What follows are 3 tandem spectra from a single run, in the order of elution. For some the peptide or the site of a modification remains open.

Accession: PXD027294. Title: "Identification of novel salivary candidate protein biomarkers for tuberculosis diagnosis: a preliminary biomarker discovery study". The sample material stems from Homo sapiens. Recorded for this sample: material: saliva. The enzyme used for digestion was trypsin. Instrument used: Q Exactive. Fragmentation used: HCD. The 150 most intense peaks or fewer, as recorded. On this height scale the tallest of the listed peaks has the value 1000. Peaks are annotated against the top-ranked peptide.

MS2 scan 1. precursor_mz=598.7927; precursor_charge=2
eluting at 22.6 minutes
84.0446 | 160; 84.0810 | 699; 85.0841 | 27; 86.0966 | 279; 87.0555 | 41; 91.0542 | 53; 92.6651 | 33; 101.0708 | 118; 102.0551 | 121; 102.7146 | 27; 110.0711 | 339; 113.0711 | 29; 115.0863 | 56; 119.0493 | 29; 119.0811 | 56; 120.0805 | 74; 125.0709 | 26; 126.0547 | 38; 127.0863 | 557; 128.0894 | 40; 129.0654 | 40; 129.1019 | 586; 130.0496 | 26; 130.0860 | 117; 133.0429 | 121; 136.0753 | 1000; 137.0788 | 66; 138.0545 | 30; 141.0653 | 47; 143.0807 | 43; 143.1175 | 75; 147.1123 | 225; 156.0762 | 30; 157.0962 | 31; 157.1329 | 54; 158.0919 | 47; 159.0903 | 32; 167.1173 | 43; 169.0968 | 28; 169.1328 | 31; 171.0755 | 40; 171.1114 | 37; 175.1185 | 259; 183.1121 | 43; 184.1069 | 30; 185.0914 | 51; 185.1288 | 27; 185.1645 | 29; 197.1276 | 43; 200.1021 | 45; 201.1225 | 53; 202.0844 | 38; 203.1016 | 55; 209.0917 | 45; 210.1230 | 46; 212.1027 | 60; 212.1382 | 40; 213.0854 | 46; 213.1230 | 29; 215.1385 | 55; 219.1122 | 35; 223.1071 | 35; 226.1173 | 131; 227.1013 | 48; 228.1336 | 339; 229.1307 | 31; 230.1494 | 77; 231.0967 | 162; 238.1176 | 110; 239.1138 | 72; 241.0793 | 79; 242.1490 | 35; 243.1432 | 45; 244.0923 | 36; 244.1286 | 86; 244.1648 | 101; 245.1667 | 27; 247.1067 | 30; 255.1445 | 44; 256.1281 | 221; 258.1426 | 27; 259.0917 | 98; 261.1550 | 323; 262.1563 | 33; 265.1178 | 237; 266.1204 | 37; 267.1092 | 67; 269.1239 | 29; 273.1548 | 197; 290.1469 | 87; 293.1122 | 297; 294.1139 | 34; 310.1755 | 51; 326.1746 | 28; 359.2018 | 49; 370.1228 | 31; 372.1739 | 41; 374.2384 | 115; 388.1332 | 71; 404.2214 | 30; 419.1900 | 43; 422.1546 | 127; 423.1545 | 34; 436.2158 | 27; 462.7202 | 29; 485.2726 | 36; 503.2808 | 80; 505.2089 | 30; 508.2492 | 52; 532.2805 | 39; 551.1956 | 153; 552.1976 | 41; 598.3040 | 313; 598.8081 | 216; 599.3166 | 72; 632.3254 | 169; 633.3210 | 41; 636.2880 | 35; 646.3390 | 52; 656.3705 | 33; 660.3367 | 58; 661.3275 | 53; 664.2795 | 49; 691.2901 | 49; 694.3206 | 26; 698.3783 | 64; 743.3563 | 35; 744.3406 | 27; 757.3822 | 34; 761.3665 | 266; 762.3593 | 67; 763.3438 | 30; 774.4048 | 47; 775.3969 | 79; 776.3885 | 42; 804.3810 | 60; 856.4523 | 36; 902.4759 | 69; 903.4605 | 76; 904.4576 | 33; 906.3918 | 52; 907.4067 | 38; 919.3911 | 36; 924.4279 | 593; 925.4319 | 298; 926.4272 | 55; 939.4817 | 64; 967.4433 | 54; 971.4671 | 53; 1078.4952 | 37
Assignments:
- Y immonium, 136.0753
- K-NH3 immonium, 84.0810
- y(7), 924.4279
- y(1)-H2O, 129.1019
- y(2), 261.1550
- y(7) 13C, 925.4319
- L/I immonium, 86.0966
- y(6), 761.3665
- y(1), 147.1123
- b(2)-NH3, 256.1281
- b(2), 273.1548
- y(5), 632.3254
- E-H2O immonium, 84.0446
- int. YEEE, 551.1956
- int. YEE, 422.1546
- E immonium, 102.0551
- y(1)-NH3, 130.0860
- y(3), 374.2384
- y(2)-NH3, 244.1286
- y(4), 503.2808
- int. EEE, 388.1332
- Y immonium 13C, 137.0788
- y(7) 13C2, 926.4272
- y(2)-H2O, 243.1432
- b(2)-H2O, 255.1445
- b(3)-NH3, 419.1900
- N immonium, 87.0555
- int. YEEE 13C, 552.1976
- int. EEI, 372.1739
- y(7)-NH3, 907.4067
- y(8)-NH3, 1078.4952
- y(4)-H2O, 485.2726
- y(6)-H2O, 743.3563
- int. YEE 13C, 423.1545
- y(2) 13C, 262.1563
- int. EEE-H2O, 370.1228
- y(7) 2+, 462.7202
- K-NH3 immonium 13C, 85.0841
- y(6)-NH3, 744.3406
- b(3), 436.2158
Likeliest peptide: TK[+43.0058]YEEEINK
Confidence: strong, 90%

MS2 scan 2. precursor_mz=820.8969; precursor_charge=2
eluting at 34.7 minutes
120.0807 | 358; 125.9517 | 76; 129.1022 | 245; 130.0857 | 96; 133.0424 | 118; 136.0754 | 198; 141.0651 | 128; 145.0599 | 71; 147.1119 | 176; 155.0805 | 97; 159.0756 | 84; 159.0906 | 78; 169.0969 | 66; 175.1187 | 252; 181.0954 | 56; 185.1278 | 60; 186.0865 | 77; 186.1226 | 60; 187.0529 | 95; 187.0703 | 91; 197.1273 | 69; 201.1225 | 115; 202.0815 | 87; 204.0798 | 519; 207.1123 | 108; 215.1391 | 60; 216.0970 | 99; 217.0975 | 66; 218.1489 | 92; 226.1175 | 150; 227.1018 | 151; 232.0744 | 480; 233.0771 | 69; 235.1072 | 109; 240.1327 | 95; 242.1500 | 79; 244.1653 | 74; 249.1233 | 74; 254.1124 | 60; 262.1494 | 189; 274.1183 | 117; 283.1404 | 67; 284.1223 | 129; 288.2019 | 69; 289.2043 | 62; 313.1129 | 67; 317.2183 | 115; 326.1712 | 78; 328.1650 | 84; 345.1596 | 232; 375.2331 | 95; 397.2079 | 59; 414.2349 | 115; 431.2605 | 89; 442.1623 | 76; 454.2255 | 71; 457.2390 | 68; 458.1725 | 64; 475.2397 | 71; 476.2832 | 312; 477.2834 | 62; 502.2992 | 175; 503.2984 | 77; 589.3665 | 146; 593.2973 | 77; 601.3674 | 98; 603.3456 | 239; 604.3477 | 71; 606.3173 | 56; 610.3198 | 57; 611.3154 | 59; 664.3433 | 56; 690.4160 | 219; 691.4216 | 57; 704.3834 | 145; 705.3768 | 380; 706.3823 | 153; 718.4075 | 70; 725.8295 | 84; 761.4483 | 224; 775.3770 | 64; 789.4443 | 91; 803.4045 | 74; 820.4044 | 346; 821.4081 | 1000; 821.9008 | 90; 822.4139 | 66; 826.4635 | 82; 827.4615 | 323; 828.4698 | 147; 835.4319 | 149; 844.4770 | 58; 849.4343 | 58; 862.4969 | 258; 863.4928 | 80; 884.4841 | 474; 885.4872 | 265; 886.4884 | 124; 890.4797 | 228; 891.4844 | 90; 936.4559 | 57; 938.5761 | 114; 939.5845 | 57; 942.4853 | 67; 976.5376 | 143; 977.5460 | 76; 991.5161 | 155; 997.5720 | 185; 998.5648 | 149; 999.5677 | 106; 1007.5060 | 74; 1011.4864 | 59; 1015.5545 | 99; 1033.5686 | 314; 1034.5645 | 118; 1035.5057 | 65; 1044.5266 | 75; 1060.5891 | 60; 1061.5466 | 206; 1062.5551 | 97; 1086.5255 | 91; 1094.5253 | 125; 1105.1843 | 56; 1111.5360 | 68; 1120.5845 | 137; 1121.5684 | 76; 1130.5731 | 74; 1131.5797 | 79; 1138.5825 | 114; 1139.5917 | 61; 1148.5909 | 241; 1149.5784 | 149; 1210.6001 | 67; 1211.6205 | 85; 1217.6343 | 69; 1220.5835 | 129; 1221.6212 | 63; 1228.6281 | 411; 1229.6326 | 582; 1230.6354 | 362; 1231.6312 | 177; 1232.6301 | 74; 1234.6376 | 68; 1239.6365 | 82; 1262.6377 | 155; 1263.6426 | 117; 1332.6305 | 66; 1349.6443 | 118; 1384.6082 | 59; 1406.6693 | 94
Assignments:
- F immonium, 120.0807
- y(10), 1033.5686
- y(4), 476.2832
- y(8), 862.4969
- y(1), 175.1187
- y(11), 1148.5909
- y(7), 761.4483
- y(6), 690.4160
- y(2), 262.1494
- y(12), 1262.6377
- y(5), 589.3665
- y(9), 976.5376
- y(10) 13C, 1034.5645
- y(13), 1349.6443
- y(12) 13C, 1263.6426
- b(3)-H2O, 274.1183
- b(2), 235.1072
- a(2), 207.1123
- y(10)-H2O, 1015.5545
- y(3), 375.2331
- y(14), 1406.6693
- y(8) 13C, 863.4928
- y(11)-NH3, 1131.5797
- y(9) 13C, 977.5460
- y(11)-H2O, 1130.5731
- b(2)-H2O, 217.0975
- y(13)-NH3, 1332.6305
- y(4) 13C, 477.2834
- y(8)-H2O, 844.4770
- y(6) 13C, 691.4216
Likeliest peptide: FSGSNS[+27.9949]GNTATLTISR
Confidence: moderate, 70%
Other candidates: FSGS[+27.9949]NSGNTATLTISR - very weak, 15%; anything else - very weak, 15%

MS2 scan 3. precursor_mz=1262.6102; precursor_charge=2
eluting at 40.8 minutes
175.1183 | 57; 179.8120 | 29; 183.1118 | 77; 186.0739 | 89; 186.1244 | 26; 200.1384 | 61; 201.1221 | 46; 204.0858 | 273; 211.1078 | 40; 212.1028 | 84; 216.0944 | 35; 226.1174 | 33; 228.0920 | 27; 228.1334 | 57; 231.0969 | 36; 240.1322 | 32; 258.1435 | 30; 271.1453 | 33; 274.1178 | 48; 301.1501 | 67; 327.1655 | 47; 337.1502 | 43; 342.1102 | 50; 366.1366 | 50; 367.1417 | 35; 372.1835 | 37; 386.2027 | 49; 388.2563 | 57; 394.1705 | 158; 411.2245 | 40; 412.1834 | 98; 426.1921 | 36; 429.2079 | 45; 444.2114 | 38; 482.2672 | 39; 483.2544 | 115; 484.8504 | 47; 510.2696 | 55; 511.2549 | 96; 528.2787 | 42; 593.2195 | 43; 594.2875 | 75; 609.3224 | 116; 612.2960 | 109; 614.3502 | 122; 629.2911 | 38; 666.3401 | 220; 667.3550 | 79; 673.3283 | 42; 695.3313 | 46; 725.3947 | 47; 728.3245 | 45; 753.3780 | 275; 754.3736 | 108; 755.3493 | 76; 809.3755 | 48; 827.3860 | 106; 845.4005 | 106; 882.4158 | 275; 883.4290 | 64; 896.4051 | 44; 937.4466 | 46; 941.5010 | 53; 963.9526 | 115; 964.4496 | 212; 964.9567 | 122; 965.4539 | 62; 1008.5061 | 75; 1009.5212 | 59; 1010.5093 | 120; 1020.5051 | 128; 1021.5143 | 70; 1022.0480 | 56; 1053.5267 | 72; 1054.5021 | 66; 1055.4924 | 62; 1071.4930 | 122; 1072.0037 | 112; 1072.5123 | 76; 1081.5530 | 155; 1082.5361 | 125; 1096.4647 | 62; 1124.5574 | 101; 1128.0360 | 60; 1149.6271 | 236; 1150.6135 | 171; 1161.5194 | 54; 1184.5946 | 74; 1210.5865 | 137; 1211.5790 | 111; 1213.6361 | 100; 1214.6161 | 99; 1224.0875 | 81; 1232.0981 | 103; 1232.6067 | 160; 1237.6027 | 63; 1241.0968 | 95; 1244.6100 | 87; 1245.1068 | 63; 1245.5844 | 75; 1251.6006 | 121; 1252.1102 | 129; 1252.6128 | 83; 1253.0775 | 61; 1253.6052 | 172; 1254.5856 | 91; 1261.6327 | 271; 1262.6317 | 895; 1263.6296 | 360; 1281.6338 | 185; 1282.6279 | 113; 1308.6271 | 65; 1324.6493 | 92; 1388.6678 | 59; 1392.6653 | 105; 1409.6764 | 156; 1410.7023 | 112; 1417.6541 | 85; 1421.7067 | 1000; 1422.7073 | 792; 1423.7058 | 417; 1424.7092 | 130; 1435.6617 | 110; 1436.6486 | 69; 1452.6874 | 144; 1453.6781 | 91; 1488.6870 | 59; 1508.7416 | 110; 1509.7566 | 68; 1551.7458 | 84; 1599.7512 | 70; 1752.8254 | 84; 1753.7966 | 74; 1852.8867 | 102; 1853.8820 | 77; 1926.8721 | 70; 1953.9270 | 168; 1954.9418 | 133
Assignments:
- y(7), 753.3780
- y(8), 882.4158
- y(6), 666.3401
- y(11), 1253.6052
- y(13), 1452.6874
- y(5), 609.3224
- y(13)-NH3, 1435.6617
- b(7)-NH3, 612.2960
- b(9), 845.4005
- b(9)-H2O, 827.3860
- y(10), 1124.5574
- b(5)-NH3, 412.1834
- b(6)-NH3, 511.2549
- y(12), 1324.6493
- b(13)-NH3, 1254.5856
- y(14), 1551.7458
- y(9), 1053.5267
- int. VGSG, 301.1501
- b(11)-H2O, 1054.5021
- b(11)-NH3, 1055.4924
- a(2), 200.1384
- b(2), 228.1334
- b(6)-H2O, 510.2696
- b(5), 429.2079
- b(6), 528.2787
- y(3), 411.2245
- b(2)-NH3, 211.1078
- int. TDQV, 444.2114
- b(4), 372.1835
- int. GVT-H2O, 240.1322
- int. GVT, 258.1435
Likeliest peptide: QVGSGVTTDQVQAEAK[+43.0058]ESGPTTYK
Confidence: strong, 85%
Other candidates: anything else - very weak, 15%